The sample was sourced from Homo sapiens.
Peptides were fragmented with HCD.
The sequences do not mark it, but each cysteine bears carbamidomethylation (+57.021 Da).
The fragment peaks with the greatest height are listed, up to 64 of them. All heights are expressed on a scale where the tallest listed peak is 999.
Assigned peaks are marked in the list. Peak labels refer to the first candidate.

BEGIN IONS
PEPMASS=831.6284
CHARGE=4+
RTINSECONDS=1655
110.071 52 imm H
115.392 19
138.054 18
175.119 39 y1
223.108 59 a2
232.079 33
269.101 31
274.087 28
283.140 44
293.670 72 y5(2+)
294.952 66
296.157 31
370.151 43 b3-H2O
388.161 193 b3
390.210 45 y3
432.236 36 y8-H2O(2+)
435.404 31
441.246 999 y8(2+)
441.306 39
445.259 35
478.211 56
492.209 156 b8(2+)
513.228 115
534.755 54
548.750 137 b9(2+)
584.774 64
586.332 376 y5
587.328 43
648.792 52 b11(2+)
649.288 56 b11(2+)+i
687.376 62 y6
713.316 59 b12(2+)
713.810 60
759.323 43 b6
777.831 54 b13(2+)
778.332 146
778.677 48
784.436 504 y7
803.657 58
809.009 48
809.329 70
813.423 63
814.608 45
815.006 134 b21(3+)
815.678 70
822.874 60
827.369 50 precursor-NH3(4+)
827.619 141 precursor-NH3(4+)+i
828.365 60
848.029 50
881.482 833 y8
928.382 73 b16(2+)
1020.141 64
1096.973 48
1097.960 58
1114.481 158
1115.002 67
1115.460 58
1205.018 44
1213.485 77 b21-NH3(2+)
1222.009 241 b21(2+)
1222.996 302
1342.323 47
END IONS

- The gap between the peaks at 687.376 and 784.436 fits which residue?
  The peaks are 97.060 apart, matching proline (P) with residue mass 97.053.

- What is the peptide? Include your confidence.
  SYHYAHSHLAEEEGEDKEDSQPPTPVSQR - 99%

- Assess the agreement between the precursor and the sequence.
  Taking 831.6263 as the calculated m/z, the error equals +2.5 ppm.

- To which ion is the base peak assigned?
  m/z 441.246 is assigned as y8(2+), that is, the last 8 residues (PPTPVSQR), charge 2+.

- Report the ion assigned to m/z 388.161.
  The peak at m/z 388.161 belongs to b3, i.e. the first 3 residues (SYH), charge 1+.